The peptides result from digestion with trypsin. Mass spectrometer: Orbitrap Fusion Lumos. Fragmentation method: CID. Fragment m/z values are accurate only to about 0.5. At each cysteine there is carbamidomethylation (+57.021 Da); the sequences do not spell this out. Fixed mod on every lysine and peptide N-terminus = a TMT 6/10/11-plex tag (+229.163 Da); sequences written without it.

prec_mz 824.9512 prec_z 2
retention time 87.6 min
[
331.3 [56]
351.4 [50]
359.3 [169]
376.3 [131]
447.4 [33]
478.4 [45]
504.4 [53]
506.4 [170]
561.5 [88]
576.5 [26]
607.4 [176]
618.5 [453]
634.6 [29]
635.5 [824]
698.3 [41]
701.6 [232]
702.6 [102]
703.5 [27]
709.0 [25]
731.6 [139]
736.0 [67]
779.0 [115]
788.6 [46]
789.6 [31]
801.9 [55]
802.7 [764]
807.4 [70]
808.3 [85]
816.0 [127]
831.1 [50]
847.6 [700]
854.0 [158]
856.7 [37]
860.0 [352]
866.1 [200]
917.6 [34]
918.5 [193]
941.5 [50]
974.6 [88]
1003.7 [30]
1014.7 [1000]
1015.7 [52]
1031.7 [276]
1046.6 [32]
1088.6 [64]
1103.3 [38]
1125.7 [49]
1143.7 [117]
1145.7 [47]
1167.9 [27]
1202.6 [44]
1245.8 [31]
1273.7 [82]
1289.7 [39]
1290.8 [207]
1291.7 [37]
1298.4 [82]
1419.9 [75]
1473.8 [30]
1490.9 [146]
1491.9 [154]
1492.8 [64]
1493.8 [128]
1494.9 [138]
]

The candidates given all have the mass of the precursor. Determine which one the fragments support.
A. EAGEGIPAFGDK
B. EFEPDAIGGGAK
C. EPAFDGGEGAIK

Choice B, EFEPDAIGGGAK. Count the b and y ions that match: 4 for A, 21 for B and 7 for C.

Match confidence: confident, 99%
Labelled peaks:
1014.7 y9
635.5 b3
802.7 y7
847.6 b5
618.5 y5
1031.7 b7
1290.8 y11
918.5 b6
607.4 a3
506.4 b2
359.3 b1
731.6 y6
376.3 y1
816.0 prec-H2O(2+)
1143.7 y10
561.5 y4
1273.7 b11
1088.6 b8
331.3 a1
504.4 y3
1015.7 y9 13C
1125.7 y10-H2O
1145.7 b9
478.4 a2
1202.6 b10
1291.7 y11 13C
917.6 y8
447.4 y2
1245.8 a11
1003.7 a7